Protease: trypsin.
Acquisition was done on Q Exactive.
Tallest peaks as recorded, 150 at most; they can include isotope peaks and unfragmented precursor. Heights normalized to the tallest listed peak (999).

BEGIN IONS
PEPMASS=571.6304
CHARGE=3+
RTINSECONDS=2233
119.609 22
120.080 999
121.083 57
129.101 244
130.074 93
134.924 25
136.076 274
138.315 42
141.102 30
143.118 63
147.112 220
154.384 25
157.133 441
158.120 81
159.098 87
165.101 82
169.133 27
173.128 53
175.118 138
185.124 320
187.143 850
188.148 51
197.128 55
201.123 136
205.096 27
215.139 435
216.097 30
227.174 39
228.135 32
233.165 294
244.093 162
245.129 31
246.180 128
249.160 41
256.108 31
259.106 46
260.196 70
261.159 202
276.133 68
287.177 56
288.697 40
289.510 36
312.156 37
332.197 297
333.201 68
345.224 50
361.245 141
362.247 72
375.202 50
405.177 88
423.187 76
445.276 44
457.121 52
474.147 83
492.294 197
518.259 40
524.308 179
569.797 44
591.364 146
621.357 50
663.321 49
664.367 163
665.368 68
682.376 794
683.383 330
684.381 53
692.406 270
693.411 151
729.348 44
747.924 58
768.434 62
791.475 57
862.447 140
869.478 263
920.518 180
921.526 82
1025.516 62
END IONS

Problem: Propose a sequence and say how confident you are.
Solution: AIFLNEDDIGTYTIK - confident

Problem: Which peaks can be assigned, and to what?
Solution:
- imm(F), 120.080
- y6, 682.376
- a2, 157.133
- y6 isotope, 683.383
- b3, 332.197
- imm(Y), 136.076
- y1-H2O, 129.101
- y1, 147.112
- y4, 524.308
- y6-H2O, 664.367
- y3, 361.245
- int. NEDD, 474.147
- int. GTYT, 423.187
- y3 isotope, 362.247
- y2, 260.196
- b3 isotope, 333.201
- y6-H2O isotope, 665.368
- y9, 1025.516
- imm(F) isotope, 121.083
- y6 2nd isotope, 684.381
- int. FLN, 375.202
- b4, 445.276
Likely co-fragmented peptide: TLLFGEKEVTVFGIR (3+), giving y1 175.118, b2 215.139, y3 345.224, y4 492.294, y5 591.364, y6 692.406, y7 791.475, y8 920.518